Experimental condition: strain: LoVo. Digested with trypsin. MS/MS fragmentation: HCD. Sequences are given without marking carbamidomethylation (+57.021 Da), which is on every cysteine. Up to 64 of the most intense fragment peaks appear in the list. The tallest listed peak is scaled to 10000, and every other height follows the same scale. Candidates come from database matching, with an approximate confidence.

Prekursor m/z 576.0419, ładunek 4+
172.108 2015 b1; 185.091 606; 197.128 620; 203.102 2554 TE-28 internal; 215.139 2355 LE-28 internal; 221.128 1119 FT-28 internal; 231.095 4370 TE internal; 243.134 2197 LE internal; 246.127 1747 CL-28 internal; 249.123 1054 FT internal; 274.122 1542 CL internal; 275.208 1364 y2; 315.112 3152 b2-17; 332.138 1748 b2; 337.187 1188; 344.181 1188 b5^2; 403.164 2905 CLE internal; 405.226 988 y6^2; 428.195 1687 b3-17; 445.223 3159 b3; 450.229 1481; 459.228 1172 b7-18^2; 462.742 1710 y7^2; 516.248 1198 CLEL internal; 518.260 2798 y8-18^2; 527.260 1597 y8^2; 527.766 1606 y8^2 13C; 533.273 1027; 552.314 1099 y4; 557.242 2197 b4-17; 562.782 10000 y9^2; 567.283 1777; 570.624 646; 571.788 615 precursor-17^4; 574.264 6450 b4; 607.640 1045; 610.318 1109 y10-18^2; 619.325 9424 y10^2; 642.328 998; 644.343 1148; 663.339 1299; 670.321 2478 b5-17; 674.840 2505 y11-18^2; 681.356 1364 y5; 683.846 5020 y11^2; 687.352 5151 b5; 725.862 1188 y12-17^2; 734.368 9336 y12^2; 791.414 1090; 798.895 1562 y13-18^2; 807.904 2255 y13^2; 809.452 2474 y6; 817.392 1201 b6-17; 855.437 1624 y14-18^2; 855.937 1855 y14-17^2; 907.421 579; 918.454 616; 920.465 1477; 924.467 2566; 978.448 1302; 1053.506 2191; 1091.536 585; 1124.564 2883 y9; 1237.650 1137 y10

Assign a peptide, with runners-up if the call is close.
- (carb)-KCLELFTELAEDKENYKK (confident, 99%)